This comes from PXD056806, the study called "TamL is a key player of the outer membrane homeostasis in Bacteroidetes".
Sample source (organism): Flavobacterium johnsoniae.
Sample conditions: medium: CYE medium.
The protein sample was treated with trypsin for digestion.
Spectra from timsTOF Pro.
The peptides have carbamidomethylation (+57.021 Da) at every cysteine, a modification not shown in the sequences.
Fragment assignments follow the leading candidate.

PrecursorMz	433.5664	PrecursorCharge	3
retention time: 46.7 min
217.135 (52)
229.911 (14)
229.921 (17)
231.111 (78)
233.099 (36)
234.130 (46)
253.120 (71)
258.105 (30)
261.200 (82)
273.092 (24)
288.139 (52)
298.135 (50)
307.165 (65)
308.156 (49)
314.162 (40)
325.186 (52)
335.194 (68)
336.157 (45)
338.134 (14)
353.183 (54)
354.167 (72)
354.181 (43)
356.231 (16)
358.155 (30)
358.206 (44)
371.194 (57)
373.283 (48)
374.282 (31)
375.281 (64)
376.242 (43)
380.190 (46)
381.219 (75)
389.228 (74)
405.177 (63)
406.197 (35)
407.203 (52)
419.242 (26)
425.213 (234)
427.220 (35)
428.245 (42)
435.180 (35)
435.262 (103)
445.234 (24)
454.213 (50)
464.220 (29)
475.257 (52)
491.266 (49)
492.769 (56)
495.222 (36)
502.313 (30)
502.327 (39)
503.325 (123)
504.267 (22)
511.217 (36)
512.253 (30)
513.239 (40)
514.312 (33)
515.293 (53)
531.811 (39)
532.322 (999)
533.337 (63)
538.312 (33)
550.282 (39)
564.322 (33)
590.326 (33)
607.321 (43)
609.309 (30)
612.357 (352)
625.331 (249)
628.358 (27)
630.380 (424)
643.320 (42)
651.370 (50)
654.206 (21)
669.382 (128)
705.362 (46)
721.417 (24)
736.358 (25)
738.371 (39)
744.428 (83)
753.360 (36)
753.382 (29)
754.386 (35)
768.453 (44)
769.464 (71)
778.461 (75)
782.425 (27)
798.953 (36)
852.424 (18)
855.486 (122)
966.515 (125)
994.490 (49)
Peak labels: 532.322 [y4+]; 669.382 [y5+]; 335.194 [y5++]; 768.453 [y6+]; 855.486 [y7+]; 428.245 [y7++]; 492.769 [y8++]; 514.312 [y4-H2O+]; 515.293 [y4-NH3+]; 419.242 [y7-H2O++]; 966.515 [y8-H2O+]; 298.135 [b3-NH3+]; 513.239 [b5-H2O+]
Best hit: NSIESVHPFLR, near certain, 99%
Modified residues: none; Elemental formula: C58H91N17O17; Monoisotopic mass: 1297.6779 Da; Mass error: -0.4 ppm; Matched intensity: 28%; Bonds covered: 5 of 10; Residues whose order the peaks leave open: N1-I3, P8-R11